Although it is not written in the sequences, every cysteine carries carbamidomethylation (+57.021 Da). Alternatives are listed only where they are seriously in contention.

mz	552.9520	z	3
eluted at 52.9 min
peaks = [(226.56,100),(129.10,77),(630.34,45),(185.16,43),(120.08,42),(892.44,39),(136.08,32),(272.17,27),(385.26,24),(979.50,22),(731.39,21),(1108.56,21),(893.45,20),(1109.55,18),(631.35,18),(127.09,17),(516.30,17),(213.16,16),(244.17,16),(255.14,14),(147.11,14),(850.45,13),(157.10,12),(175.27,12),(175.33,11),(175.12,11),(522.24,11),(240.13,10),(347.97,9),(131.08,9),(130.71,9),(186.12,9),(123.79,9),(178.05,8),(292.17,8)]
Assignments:
mz,ion
129.10,a2
630.34,y5
120.08,imm F
136.08,imm Y
272.17,y2
385.26,y3
979.50,y8
731.39,y6
516.30,y4
255.14,y2-NH3
157.10,b2
175.12,y1
240.13,b3-H2O
292.17,internal YK
Peptide candidates: {"VGTYKEFTTNMLPR": 0.99}
Modifications: none; Molecular formula: C74H117N19O22S; Calculated monoisotopic mass: 1655.8341 Da; Share of listed intensity explained: 46%; Bonds covered: 8 of 13; Protein: 1,4-alpha-glucan-branching enzyme (FOMPIDRAFT_61895, S8F0M0); Position in protein: 196-209

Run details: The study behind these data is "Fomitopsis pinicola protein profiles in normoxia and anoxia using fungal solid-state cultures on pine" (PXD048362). The sample derives from Fomitopsis pinicola. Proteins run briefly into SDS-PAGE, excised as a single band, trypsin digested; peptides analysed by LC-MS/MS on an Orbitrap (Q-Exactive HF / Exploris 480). Proteins were cut into peptides with trypsin. Acquisition was done on Orbitrap Exploris 480.